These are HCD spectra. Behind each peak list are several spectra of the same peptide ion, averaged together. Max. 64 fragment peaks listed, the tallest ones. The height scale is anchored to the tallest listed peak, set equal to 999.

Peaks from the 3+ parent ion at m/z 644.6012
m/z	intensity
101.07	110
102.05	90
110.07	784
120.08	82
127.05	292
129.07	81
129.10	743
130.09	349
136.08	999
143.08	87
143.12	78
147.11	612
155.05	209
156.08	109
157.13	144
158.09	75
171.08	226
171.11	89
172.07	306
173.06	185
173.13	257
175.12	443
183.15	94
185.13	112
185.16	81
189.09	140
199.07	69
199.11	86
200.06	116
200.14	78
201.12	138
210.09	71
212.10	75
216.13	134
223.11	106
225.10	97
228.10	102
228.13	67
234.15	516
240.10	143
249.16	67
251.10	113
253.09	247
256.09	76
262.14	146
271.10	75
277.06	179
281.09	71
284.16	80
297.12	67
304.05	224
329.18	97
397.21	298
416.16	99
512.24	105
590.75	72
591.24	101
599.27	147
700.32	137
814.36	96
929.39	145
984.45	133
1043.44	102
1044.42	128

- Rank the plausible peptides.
  GDTSLYDHNDNTSDYSK
Reliability: near certain

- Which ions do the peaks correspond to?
  136.08 → imm Y
110.07 → imm H
129.10 → y(1)-18
147.11 → y(1)
234.15 → y(2)
130.09 → y(1)-17
397.21 → y(3)
173.13 → int SL-28
253.09 → int DH
171.08 → int TS-18
155.05 → b(2)-18
173.06 → b(2)
599.27 → y(5)
929.39 → y(8)
189.09 → int TS
201.12 → int SL
700.32 → y(6)
216.13 → y(2)-18
251.10 → int YS
223.11 → int YS-28
512.24 → y(4)
1043.44 → y(9)
591.24 → y(10)(2+)+i
416.16 → int YDH
225.10 → int DH-28
814.36 → y(7)
199.11 → y(3)(2+)
256.09 → b(3)-18
590.75 → y(10)(2+)

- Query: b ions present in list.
  b2.

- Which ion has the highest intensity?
  The peak at m/z 136.08 belongs to imm Y, i.e. the immonium ion of tyrosine.

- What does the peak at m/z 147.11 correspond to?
  Identity of m/z 147.11: y(1) - the last residue (K), charge 1+.